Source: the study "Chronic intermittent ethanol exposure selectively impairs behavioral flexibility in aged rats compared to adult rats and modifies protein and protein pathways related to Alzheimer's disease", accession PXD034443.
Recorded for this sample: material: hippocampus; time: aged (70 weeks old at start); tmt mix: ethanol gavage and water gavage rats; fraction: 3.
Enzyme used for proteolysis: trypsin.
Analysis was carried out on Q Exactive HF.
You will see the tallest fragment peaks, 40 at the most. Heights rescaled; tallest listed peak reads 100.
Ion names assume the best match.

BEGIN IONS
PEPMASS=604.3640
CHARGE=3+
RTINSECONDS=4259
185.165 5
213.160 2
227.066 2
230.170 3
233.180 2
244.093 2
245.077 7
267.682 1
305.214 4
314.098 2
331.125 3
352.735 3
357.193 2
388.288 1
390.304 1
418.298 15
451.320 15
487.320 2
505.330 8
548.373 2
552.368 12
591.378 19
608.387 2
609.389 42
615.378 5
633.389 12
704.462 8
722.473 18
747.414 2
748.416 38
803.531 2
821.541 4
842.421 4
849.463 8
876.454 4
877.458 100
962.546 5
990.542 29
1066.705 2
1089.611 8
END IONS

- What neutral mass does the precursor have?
  1810.070 Da; that is (m/z − 1.00728) times 3.

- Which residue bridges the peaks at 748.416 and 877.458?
  The distance between the peaks is 129.042, which fits the residue mass of glutamate (E), 129.043.

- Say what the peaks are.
  451.320 is y1 +K(tmtpro), 552.368 is y2 +T, 609.389 is y3 +G, 722.473 is y4 +L, 821.541 is y5 +V, 418.298 is b1 +(tmtpro)-L, 505.330 is b2 +S, 633.389 is b3 +Q, 748.416 is b4 +D, 877.458 is b5 +E, 990.542 is b6 +I, 1089.611 is b7 +V, 267.682 is y2-18(2+), 591.378 is y3-18, 704.462 is y4-18, 352.735 is y4-18(2+), 803.531 is y5-18, 487.320 is b2-18, 615.378 is b3-18, 390.304 is a1, 849.463 is a5, 962.546 is a6, 185.165 is internal IV-28, 213.160 is internal IV, 227.066 is internal DE-18, 244.093 is internal QD, 245.077 is internal DE, 331.125 is internal SQD, 305.214 is cleaved tag

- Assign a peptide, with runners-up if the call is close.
  (tmtpro)-LSQDEIVLGTK(tmtpro) - 99%

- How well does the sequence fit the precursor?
  The mass error is +0.3 ppm, as the calculated m/z is 604.3638.

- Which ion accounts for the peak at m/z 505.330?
  At m/z 505.330 the ion is b2, which denotes the first 2 residues (LS), charge 1+.